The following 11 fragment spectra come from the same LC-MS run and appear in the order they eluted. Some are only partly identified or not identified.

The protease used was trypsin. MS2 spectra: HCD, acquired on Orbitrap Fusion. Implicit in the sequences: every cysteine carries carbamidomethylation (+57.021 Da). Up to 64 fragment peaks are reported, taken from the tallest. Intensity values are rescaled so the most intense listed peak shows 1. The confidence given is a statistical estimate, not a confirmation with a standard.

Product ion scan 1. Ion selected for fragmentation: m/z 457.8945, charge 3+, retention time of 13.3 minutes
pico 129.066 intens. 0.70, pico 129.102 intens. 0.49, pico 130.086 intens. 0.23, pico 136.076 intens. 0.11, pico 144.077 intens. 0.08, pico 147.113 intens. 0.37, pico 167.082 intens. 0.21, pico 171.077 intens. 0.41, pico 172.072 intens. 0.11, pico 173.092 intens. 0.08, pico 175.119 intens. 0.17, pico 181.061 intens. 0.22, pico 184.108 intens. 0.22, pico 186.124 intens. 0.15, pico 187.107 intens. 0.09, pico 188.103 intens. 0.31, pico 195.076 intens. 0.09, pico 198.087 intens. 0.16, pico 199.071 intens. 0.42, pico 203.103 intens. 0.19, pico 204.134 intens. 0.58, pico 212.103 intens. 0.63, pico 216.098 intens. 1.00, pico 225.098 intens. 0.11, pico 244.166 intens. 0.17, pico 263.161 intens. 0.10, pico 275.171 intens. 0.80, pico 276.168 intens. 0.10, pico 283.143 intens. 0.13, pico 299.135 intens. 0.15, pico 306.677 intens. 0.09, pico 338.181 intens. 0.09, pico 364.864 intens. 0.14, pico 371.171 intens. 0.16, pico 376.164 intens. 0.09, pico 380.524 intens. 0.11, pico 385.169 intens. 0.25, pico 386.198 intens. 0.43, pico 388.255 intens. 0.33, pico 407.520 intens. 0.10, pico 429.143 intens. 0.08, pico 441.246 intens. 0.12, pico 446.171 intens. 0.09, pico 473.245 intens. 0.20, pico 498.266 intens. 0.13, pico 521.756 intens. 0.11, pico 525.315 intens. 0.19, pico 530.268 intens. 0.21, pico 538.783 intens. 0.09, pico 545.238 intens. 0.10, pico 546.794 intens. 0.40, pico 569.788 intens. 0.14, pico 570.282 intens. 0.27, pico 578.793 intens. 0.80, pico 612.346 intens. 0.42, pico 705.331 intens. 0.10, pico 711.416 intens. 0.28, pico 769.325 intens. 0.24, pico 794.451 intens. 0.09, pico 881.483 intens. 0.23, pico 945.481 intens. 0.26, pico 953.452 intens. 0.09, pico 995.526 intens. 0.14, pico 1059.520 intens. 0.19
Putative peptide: not identified

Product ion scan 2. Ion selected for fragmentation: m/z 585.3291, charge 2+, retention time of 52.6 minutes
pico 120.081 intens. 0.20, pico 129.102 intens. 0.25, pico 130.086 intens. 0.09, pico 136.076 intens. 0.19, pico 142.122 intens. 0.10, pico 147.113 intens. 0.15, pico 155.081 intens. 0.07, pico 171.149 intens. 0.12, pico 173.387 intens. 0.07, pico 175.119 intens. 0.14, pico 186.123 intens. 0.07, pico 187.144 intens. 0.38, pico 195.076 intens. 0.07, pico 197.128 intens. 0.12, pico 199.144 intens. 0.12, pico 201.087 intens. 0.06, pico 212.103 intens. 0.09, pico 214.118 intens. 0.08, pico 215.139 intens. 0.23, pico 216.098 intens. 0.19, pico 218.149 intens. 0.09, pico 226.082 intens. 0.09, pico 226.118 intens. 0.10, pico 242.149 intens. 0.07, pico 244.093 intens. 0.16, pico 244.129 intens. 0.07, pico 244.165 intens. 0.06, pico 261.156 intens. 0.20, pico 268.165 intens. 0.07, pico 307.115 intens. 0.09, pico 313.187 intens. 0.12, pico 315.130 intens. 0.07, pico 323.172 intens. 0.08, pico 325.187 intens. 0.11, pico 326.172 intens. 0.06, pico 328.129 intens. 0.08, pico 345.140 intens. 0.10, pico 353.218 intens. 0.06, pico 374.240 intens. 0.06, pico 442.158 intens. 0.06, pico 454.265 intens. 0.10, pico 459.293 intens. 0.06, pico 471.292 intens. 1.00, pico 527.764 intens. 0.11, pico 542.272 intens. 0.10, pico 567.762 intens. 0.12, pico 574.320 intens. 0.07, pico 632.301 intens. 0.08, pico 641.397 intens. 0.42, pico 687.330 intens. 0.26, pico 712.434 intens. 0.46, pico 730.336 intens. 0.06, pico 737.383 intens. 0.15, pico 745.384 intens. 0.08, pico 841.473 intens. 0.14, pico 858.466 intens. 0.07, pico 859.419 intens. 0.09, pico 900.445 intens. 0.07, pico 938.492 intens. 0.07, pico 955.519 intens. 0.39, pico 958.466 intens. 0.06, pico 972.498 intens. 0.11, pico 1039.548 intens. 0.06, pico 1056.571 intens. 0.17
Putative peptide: TINEALNAVPK
Probability correct: 0.95
Not ruled out: none in contention
PTMs: none
Cleavages seen: 6 of 10
What each peak is: 147.113: y1+ | 244.165: y2+ | 641.397: y6+ | 712.434: y7+ | 841.473: y8+ | 955.519: y9+ | 215.139: b2+ | 129.102: y1-H2O+ | 130.086: y1-NH3+ | 938.492: y9-NH3+ | 197.128: b2-H2O+ | 187.144: a2+ | 268.165: internal AVP | 315.130: internal NEA
Likely co-fragmented peptide: NPGYYDIQAK [z=2] - 212.103: b2+ | 218.149: y2+ | 459.293: y4+ | 574.320: y5+ | 737.383: y6+ | 900.445: y7+

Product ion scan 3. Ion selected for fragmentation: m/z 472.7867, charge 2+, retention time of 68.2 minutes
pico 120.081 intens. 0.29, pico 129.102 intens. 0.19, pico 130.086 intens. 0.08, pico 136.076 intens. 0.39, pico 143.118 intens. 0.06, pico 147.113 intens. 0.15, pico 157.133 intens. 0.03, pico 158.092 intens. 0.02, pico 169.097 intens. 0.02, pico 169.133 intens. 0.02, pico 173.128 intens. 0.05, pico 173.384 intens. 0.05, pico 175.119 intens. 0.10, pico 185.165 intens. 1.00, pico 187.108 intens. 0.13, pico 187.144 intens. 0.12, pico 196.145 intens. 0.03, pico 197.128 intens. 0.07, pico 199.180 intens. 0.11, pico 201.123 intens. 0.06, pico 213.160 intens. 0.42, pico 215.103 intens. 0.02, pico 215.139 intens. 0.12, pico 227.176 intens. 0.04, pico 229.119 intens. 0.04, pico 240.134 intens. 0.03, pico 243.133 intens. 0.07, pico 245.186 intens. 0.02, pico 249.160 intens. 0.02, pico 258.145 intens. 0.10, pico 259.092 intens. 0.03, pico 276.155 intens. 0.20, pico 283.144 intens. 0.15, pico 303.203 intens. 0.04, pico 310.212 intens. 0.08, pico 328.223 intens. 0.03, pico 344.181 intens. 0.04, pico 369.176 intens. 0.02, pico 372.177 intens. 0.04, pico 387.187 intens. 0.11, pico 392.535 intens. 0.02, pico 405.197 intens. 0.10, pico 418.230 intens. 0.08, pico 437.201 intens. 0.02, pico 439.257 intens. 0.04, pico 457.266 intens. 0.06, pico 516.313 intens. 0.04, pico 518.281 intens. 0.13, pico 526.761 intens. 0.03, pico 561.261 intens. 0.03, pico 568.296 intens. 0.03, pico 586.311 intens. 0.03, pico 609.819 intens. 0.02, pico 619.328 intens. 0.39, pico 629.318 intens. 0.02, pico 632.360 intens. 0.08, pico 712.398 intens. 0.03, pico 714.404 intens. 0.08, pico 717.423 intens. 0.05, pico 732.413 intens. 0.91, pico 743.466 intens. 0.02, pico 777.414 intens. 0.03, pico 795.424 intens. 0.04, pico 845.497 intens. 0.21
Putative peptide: VLLTLEEK
Probability correct: 0.98
Not ruled out: none in contention
PTMs: none
Cleavages seen: 7 of 7
What each peak is: 147.113: y1+ | 276.155: y2+ | 405.197: y3+ | 518.281: y4+ | 619.328: y5+ | 732.413: y6+ | 845.497: y7+ | 213.160: b2+ | 129.102: y1-H2O+ | 130.086: y1-NH3+ | 258.145: y2-H2O+ | 387.187: y3-H2O+ | 714.404: y6-H2O+ | 185.165: a2+ | 187.144: internal LT-CO | 197.128: internal LT-H2O | 199.180: internal LL-CO | 215.139: internal LT | 227.176: internal LL | 243.133: internal LE | 259.092: internal EE | 310.212: internal LLT-H2O | 328.223: internal LLT | 344.181: internal TLE | 372.177: internal LEE | 457.266: internal LTLE

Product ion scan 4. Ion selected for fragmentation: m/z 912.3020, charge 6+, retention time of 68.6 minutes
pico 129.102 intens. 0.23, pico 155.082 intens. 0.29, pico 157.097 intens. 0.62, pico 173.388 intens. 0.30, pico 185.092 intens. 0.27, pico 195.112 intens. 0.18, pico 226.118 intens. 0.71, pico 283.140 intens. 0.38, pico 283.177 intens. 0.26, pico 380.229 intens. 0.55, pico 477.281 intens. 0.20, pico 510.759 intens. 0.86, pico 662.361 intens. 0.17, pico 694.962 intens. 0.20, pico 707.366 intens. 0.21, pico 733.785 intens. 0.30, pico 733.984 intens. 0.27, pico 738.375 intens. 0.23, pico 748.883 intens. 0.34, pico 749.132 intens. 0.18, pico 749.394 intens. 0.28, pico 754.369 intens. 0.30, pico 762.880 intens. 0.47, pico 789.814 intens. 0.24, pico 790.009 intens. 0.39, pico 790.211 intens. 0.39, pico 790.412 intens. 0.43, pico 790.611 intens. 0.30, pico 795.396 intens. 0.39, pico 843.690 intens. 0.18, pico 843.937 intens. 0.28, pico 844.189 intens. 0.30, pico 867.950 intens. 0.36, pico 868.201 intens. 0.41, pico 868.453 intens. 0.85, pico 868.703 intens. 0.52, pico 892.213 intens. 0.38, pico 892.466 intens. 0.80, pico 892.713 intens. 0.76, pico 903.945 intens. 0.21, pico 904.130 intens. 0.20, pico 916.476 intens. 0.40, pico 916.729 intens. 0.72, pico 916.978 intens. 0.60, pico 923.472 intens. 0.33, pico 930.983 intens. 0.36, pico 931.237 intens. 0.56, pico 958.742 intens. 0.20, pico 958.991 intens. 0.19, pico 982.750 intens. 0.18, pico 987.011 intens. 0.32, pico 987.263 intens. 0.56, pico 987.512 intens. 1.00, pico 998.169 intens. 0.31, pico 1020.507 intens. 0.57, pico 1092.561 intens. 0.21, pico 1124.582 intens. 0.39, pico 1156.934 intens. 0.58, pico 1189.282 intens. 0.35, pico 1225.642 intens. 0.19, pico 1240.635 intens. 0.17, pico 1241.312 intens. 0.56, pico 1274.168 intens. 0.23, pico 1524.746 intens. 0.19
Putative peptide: no confident match

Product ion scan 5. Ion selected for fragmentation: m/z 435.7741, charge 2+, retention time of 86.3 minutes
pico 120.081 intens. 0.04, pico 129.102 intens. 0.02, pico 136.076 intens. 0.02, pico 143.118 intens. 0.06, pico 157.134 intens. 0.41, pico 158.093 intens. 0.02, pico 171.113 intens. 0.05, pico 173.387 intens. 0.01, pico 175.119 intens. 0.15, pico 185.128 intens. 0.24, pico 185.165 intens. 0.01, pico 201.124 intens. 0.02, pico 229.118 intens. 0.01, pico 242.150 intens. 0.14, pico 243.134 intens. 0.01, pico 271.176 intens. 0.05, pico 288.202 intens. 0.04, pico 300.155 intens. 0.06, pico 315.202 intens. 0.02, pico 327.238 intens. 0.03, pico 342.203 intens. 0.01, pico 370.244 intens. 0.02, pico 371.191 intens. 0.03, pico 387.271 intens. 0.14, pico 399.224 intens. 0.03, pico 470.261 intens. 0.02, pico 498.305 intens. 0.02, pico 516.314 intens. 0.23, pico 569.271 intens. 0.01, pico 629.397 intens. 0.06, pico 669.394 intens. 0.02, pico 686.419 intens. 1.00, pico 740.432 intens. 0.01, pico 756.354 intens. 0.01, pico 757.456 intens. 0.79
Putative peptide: IAGLEVLR
Probability correct: 0.98
Not ruled out: none in contention
PTMs: none
Cleavages seen: 7 of 7
What each peak is: 175.119: y1+ | 288.202: y2+ | 387.271: y3+ | 516.314: y4+ | 629.397: y5+ | 315.202: y5++ | 686.419: y6+ | 757.456: y7+ | 185.128: b2+ | 242.150: b3+ | 158.093: y1-NH3+ | 271.176: y2-NH3+ | 370.244: y3-NH3+ | 498.305: y4-H2O+ | 669.394: y6-NH3+ | 740.432: y7-NH3+ | 157.134: a2+ | 143.118: internal GL-CO | 171.113: internal GL | 201.124: internal EV-CO | 229.118: internal EV | 243.134: internal LE | 300.155: internal GLE | 342.203: internal LEV | 371.191: internal AGLE | 399.224: internal GLEV

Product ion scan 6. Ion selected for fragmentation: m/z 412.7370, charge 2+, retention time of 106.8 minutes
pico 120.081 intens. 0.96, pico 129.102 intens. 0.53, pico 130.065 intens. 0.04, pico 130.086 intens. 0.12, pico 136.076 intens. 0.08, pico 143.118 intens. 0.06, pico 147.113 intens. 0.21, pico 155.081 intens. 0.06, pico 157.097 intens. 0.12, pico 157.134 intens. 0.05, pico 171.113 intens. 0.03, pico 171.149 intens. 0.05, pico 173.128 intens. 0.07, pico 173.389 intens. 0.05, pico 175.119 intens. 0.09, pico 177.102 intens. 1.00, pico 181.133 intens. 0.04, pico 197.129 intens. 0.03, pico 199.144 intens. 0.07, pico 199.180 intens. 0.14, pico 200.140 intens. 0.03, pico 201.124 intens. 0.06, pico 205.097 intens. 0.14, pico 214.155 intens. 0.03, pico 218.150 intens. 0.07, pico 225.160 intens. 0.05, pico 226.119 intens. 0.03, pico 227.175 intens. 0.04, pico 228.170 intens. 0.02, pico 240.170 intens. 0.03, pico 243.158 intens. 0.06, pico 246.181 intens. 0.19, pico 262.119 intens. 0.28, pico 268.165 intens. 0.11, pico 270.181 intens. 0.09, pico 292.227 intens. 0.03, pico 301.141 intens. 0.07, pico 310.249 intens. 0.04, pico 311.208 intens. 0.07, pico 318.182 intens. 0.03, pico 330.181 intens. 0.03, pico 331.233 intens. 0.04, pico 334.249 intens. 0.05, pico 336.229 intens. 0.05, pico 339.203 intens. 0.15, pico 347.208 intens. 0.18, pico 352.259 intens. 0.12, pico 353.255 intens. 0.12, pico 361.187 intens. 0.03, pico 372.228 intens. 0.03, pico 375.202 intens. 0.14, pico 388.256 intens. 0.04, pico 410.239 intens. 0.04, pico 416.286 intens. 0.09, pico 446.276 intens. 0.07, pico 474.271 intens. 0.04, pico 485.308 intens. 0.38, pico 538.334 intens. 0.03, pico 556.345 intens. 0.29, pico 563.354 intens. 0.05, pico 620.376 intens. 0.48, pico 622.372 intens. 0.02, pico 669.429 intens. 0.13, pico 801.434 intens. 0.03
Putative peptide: GFGFGLVK
Probability correct: 0.70
Not ruled out: none in contention
What each peak is: 147.113: y1+ | 246.181: y2+ | 416.286: y4+ | 563.354: y5+ | 620.376: y6+ | 205.097: b2+ | 262.119: b3+ | 129.102: y1-H2O+ | 130.086: y1-NH3+ | 228.170: y2-H2O+ | 177.102: a2+ | 143.118: internal GL-CO | 171.113: internal GL | 270.181: internal GLV | 318.182: internal FGL | 375.202: internal GFGL | 120.081: F immonium

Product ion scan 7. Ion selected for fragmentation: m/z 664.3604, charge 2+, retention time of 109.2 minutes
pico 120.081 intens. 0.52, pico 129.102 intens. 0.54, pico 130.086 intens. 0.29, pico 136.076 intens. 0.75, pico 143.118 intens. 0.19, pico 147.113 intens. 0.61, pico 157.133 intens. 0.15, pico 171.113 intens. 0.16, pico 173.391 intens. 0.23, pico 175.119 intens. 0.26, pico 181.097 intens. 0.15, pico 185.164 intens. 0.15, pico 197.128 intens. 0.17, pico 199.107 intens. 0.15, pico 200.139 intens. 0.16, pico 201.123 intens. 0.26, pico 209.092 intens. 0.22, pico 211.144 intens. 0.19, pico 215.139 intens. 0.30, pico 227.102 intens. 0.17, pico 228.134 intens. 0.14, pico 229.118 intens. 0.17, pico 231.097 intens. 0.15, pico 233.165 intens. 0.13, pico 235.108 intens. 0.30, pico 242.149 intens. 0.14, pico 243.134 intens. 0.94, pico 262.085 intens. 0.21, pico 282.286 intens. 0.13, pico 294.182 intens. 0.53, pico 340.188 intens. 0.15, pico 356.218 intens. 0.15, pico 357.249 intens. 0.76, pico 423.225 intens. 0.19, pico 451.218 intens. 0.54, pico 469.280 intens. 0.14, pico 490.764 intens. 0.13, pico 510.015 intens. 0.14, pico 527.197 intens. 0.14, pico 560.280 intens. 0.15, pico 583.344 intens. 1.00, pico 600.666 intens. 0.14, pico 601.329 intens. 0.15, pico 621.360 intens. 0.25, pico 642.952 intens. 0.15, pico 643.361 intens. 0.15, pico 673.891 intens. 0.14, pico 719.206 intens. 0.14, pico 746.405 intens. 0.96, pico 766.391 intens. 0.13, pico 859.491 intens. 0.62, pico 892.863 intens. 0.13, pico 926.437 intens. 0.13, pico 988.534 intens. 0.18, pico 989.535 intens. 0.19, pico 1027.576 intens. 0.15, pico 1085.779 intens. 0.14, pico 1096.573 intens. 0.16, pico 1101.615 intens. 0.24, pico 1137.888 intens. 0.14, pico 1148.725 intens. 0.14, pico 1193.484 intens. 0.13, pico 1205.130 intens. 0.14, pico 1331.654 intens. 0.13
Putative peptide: EPLEIYPEPIK
Probability correct: 0.99
Not ruled out: none in contention
PTMs: none
Cleavages seen: 7 of 10
What each peak is: 147.113: y1+ | 357.249: y3+ | 583.344: y5+ | 746.405: y6+ | 859.491: y7+ | 988.534: y8+ | 1101.615: y9+ | 227.102: b2+ | 340.188: b3+ | 129.102: y1-H2O+ | 130.086: y1-NH3+ | 209.092: b2-H2O+ | 451.218: b4-H2O+ | 199.107: a2+ | 356.218: internal LEI | 136.076: Y immonium | 989.535: y8+ M+1

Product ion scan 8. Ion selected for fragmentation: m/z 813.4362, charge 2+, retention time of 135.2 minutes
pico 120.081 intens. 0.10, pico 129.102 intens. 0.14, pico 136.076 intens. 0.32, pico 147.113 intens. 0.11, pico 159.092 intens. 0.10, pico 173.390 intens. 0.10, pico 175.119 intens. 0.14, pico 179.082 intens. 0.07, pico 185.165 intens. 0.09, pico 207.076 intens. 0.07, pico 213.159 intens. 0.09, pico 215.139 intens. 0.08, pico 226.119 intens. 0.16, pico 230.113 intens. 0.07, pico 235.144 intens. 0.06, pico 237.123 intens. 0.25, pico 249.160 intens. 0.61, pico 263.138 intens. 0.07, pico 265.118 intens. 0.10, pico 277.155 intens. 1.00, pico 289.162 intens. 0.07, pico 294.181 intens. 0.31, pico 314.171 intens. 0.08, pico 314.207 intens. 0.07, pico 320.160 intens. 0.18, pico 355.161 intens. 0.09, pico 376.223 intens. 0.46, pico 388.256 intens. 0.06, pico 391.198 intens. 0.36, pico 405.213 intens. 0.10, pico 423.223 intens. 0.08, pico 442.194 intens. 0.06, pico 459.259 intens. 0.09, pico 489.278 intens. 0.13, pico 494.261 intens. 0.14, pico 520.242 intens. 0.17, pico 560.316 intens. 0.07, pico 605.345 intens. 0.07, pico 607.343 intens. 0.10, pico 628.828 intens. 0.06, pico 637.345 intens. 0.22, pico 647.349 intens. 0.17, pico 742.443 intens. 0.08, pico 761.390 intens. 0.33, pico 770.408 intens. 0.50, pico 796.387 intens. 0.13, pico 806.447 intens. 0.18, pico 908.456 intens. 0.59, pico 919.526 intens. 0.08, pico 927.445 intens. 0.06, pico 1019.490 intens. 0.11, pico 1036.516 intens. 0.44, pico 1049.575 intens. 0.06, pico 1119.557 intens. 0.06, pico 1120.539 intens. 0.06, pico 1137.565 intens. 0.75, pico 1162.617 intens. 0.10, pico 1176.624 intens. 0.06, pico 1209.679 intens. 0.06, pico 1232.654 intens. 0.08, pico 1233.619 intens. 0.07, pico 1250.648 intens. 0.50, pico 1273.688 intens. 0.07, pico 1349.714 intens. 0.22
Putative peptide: IYVLTQFNSASLNR
Probability correct: 0.99
Not ruled out: none in contention
PTMs: none
Cleavages seen: 11 of 13
What each peak is: 175.119: y1+ | 289.162: y2+ | 489.278: y4+ | 560.316: y5+ | 647.349: y6+ | 761.390: y7+ | 908.456: y8+ | 1036.516: y9+ | 1137.565: y10+ | 1250.648: y11+ | 1349.714: y12+ | 277.155: b2+ | 376.223: b3+ | 1019.490: y9-NH3+ | 1119.557: y10-H2O+ | 1120.539: y10-NH3+ | 1233.619: y11-NH3+ | 249.160: a2+ | 185.165: internal VL-CO | 213.159: internal VL | 215.139: internal LT | 230.113: internal TQ | 235.144: internal YV-CO | 263.138: internal YV | 314.207: internal VLT | 120.081: F immonium | 136.076: Y immonium

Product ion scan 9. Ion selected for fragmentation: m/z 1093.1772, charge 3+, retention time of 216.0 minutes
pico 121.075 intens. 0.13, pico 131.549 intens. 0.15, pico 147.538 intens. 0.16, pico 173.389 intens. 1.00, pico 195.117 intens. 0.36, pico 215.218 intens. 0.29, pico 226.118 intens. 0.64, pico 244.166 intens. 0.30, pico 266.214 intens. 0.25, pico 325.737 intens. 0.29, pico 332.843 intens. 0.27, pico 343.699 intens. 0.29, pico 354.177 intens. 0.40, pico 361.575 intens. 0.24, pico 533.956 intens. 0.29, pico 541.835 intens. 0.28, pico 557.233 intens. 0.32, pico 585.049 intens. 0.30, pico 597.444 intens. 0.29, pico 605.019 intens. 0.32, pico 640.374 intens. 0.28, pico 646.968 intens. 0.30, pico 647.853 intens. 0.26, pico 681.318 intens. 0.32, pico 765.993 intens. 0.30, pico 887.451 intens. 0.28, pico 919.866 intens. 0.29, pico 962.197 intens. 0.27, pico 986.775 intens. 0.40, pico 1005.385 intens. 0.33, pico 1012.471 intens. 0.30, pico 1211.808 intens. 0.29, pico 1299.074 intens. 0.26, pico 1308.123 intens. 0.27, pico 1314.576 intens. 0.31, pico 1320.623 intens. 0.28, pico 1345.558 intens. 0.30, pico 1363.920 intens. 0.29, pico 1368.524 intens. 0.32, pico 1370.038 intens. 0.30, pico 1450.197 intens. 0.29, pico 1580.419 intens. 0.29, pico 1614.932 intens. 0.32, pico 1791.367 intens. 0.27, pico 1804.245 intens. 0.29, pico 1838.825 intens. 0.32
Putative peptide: no confident match

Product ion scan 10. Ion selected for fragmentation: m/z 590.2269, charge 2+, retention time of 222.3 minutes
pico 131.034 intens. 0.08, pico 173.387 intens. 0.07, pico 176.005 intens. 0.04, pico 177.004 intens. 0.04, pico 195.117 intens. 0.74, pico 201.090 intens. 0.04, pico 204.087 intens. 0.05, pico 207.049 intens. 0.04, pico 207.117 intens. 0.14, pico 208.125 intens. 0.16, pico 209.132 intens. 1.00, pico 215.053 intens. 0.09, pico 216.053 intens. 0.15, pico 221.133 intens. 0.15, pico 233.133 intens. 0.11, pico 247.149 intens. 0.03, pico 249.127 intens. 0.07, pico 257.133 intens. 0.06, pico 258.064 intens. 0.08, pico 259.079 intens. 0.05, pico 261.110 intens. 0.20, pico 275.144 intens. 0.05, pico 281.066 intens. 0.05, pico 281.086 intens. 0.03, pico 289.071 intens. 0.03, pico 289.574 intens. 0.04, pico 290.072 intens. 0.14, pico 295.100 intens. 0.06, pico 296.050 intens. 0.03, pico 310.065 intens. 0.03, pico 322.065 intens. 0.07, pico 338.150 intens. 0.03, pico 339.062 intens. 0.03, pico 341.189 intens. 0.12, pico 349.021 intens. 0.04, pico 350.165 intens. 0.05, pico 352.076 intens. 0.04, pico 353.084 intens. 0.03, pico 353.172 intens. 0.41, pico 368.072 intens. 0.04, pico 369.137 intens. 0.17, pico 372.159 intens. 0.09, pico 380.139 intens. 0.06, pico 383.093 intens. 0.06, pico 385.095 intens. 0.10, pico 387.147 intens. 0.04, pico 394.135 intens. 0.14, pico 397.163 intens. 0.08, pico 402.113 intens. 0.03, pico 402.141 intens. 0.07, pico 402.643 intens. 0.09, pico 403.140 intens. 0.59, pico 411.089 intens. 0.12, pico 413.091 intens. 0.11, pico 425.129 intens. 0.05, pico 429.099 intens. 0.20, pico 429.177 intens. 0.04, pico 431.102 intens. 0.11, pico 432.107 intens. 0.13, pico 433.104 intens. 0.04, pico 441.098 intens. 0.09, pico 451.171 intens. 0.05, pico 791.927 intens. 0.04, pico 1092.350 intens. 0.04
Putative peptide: none found

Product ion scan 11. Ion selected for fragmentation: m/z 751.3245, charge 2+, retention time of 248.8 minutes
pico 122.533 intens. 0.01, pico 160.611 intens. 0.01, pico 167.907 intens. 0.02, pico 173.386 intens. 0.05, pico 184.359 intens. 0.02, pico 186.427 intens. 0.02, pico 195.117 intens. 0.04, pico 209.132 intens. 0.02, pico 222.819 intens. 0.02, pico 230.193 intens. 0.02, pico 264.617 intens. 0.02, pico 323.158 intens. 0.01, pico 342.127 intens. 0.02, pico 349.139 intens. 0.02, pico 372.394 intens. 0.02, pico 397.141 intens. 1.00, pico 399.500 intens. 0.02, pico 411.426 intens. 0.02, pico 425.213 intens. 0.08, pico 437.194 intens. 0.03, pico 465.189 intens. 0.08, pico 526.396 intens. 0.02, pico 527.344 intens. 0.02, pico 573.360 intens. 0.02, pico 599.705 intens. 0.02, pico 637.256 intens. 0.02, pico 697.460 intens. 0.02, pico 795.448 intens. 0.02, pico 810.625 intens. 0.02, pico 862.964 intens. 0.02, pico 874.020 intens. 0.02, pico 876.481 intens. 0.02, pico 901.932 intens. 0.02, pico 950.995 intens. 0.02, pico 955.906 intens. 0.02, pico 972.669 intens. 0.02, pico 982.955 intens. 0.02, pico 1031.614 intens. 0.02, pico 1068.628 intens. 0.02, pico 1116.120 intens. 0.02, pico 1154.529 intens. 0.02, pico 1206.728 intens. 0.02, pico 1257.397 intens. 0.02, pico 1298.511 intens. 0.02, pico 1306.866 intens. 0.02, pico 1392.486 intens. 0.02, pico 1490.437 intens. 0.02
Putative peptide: unknown